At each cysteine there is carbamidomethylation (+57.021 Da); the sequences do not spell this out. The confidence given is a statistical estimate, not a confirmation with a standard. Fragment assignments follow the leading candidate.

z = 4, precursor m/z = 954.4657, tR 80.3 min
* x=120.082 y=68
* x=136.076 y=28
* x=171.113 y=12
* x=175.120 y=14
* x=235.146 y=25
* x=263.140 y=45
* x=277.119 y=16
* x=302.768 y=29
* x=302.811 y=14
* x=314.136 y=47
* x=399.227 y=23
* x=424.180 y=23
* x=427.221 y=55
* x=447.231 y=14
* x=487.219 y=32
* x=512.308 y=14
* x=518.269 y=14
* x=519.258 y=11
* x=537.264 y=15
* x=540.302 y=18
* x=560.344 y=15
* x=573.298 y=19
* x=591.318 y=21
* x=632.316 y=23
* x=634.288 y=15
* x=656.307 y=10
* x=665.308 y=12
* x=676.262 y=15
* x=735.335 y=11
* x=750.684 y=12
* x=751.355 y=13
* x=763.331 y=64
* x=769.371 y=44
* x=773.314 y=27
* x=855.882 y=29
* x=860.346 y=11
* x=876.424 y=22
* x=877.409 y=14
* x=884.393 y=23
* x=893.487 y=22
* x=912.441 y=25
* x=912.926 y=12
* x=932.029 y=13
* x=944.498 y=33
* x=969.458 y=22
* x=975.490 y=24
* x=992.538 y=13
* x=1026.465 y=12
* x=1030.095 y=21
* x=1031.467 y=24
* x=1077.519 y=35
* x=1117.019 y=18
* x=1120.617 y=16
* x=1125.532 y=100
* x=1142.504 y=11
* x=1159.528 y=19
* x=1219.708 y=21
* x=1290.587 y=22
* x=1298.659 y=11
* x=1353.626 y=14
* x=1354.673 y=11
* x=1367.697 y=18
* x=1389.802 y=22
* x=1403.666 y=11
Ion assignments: {"1125.532": "y19++", "120.082": "immonium F", "763.331": "internal PPYEFE", "427.221": "internal PTDL", "314.136": "internal PTD", "263.140": "b2", "769.371": "y7", "1077.519": "b9", "487.219": "internal PPYE", "855.882": "y14++", "136.076": "immonium Y", "235.146": "a2", "1031.467": "y9", "884.393": "y8", "632.316": "y6", "1290.587": "y11", "591.318": "b5", "573.298": "b5-H2O", "1159.528": "y10", "1117.019": "y19-NH3++", "540.302": "internal PTDLI", "277.119": "internal EF", "634.288": "internal PPYEF", "175.120": "y1", "518.269": "y5", "447.231": "y4", "1353.626": "b11", "751.355": "y7-H2O", "1026.465": "y17++", "750.684": "y19+++", "1403.666": "y12", "1142.504": "y10-NH3"}
Peptide: YVITNPPYEFELVPTDLIFCLMQFDHNAGQSR, probability 99%
Modified residues: only the fixed ones
Chemical formula: C174H256N42O51S2
Matched intensity: 62%
Bonds covered: 17 of 31
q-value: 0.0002

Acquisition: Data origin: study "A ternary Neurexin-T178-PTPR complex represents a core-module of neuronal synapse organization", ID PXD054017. The study covers Mus musculus and Rattus norvegicus. Cleaved with trypsin. Peptides were fragmented with HCD.